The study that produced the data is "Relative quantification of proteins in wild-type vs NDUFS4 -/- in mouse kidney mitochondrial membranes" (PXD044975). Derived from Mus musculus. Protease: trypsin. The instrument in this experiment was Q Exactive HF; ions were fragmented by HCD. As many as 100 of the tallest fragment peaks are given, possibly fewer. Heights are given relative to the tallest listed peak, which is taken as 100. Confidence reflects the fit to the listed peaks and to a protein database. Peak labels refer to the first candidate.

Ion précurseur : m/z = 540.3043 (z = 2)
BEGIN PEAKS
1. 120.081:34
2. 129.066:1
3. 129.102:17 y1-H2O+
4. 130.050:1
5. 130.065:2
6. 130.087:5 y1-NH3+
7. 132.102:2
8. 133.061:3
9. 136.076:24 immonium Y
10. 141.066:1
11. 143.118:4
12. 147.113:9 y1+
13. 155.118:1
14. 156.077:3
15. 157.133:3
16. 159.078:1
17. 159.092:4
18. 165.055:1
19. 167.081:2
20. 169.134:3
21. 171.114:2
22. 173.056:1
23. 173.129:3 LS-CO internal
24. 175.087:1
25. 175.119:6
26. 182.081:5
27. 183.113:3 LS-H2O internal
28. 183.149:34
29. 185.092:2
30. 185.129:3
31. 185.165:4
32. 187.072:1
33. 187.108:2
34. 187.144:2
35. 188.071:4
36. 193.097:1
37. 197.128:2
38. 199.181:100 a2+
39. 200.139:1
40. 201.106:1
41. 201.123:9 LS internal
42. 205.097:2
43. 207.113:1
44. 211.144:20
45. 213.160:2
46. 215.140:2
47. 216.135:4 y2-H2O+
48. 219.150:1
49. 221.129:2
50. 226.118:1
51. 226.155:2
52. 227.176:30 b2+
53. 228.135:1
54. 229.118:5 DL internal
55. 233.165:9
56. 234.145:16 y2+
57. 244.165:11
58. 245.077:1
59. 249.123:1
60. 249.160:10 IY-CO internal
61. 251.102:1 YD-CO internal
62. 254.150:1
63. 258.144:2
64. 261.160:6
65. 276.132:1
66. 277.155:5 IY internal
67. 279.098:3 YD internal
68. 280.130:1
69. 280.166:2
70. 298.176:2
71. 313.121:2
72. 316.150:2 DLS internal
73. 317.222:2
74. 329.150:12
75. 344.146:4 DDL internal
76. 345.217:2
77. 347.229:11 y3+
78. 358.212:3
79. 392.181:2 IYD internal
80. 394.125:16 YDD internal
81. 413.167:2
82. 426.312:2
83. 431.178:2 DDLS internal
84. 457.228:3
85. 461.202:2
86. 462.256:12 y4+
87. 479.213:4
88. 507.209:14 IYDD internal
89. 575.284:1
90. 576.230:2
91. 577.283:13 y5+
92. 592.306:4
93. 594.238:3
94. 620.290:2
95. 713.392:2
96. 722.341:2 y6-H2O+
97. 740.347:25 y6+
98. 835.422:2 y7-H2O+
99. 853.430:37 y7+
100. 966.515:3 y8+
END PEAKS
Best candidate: LIIYDDLSK
Probability: 99%
PTMs: none
Mass error: +2.8 ppm
Share of listed intensity explained: 60%
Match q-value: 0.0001
Precursor neutral mass: 1078.594 Da
Termini: one end was not made by the enzyme
Residues whose order the peaks leave open: none